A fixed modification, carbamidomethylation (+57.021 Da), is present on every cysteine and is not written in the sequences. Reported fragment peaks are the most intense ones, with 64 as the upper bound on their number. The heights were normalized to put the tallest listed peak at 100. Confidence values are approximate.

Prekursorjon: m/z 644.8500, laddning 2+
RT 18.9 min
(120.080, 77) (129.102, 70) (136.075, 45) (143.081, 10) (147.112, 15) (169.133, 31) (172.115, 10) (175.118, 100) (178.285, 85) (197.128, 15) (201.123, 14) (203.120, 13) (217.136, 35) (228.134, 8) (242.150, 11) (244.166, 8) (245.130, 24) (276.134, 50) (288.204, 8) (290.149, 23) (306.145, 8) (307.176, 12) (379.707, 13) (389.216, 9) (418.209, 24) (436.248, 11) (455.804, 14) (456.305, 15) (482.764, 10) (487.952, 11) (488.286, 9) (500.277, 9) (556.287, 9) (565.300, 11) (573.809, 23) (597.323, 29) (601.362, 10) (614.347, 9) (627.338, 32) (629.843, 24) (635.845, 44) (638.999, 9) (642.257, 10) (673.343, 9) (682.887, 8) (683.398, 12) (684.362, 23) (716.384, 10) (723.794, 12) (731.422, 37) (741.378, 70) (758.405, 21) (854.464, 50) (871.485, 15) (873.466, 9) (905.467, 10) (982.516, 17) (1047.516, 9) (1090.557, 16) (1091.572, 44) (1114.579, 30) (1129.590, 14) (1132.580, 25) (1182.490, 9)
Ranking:
1) AAFQLGSPWRR (0.99)
Modified residues: none | Chemical formula: C59H89N19O14 | Theoretical neutral mass: 1287.6836 Da | Precursor error: +1.4 ppm | Share of listed intensity explained: 48% | From protein: Aldehyde dehydrogenase, mitochondrial (Aldh2, P47738) | Species: Mus musculus
Fragment ions: 120.080 = immonium F, 143.081 = b2, 175.118 = y1, 242.150 = internal QL, 276.134 = internal FQ, 290.149 = b3, 379.707 = y6^2, 389.216 = internal FQL, 418.209 = b4, 436.248 = y7^2, 500.277 = y8^2, 565.300 = y9-NH3^2, 573.809 = y9^2, 597.323 = y4-NH3, 614.347 = y4, 635.845 = prec-H2O^2, 684.362 = y5-NH3, 741.378 = y6-NH3, 758.405 = y6, 854.464 = y7-NH3, 871.485 = y7, 982.516 = y8-NH3, 1114.579 = b10, 1129.590 = y9-NH3

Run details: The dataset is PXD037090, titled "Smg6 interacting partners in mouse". The sample comes from Mus musculus. Experimental condition: material: chromatoid body from testis; genotype: Smg6 germ-cell conditional knockout (Ngn3-Cre); extract: DDX4 immunoprecipitation (chromatoid body isolation). Digestion protease: trypsin. The instrument in this experiment was LTQ Orbitrap Elite; ions were fragmented by HCD.